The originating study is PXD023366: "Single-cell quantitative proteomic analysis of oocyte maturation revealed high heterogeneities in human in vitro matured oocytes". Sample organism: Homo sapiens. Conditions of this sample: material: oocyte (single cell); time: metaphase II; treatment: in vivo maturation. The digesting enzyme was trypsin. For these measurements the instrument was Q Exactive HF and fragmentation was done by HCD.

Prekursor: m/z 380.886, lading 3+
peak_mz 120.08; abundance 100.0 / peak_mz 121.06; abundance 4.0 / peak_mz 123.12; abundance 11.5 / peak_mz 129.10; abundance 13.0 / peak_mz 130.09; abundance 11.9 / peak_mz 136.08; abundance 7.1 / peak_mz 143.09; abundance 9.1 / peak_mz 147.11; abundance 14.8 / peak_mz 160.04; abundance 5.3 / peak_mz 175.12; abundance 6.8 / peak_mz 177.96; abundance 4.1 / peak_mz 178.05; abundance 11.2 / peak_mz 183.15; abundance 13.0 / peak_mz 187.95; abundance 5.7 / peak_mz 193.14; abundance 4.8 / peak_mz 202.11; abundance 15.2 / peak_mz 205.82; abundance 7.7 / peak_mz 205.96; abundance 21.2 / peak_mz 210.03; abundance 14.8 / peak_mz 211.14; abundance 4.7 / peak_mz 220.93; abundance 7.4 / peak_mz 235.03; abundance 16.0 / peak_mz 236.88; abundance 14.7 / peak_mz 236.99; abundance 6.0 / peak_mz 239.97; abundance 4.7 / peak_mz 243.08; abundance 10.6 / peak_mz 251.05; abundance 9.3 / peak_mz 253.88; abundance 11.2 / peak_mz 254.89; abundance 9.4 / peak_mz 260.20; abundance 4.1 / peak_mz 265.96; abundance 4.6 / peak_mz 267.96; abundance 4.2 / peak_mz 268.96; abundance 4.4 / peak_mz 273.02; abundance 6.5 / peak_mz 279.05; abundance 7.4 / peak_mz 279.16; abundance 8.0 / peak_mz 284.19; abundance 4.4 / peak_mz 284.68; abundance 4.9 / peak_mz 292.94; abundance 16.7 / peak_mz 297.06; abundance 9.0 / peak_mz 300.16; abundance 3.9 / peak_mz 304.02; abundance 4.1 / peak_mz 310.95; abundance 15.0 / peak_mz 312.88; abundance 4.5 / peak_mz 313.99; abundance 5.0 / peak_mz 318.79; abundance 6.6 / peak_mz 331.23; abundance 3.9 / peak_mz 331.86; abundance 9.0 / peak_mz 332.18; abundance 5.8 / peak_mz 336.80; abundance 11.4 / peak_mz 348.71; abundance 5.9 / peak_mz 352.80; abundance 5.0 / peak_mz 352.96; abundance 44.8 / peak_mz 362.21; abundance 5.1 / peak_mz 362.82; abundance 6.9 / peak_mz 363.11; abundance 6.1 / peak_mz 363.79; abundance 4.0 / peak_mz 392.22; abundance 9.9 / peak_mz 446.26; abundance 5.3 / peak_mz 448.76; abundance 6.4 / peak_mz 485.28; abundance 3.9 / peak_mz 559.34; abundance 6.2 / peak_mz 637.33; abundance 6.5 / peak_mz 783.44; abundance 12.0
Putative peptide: FPLSHLDALK
Probability: 99%
Modifications: none | Monoisotopic mass: 1139.6339 Da | Cleavages seen: 9 of 9 | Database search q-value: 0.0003 | Protein: Ribosomal oxygenase 2 (RIOX2, Q8IUF8) | Position in protein: 419-428 | Taxon: Homo sapiens | Neutral mass: 1139.636 Da
Fragment ions: immonium F (120.08), y1-H2O (129.10), y1-NH3 (130.09), y1 (147.11), y2 (260.20), int(LDA) (300.16), y3 (331.23), y9^3 (331.86), y6^2 (348.71), y7^2 (392.22), y4 (446.26), y8^2 (448.76), y5 (559.34), y7 (783.44)